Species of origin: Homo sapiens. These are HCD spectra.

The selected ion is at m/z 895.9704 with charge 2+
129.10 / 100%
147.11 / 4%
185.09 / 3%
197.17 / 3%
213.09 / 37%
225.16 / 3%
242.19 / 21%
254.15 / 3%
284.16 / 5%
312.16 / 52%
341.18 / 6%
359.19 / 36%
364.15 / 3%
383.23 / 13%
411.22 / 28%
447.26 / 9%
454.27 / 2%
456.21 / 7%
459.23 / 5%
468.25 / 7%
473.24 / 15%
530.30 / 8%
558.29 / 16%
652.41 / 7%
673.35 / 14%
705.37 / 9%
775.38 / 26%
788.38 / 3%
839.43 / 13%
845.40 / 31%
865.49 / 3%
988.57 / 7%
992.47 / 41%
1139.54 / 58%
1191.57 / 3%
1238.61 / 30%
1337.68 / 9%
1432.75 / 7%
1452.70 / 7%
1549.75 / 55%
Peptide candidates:
- LKPDVVFFGDTVNPDK, probability 0.99
Modifications: none | Formula: C83H127N19O25 | Calculated mass: 1789.9251 Da | Precursor mass error: +0.7 ppm | Intensity explained: 89% | Bond coverage: 13 of 15 | Source protein: NAD-dependent protein lipoamidase sirtuin-4, mitochondrial (SIRT4, Q9Y6E7) | Species: Homo sapiens
Fragment assignments: y1-H2O 129.10; y1 147.11; int PD-CO 185.09; int PD 213.09; b2-NH3 225.16; b2 242.19; int PDV 312.16; y3-H2O 341.18; y3 359.19; int PDVV 411.22; b4 454.27; y4-NH3 456.21; y4 473.24; int PDVVF 558.29; b6 652.41; y6 673.35; y14++ 775.38; y7 788.38; y15++ 839.43; y8 845.40; y9 992.47; y10 1139.54; y11 1238.61; y12 1337.68; b13 1432.75; y13 1452.70; y14 1549.75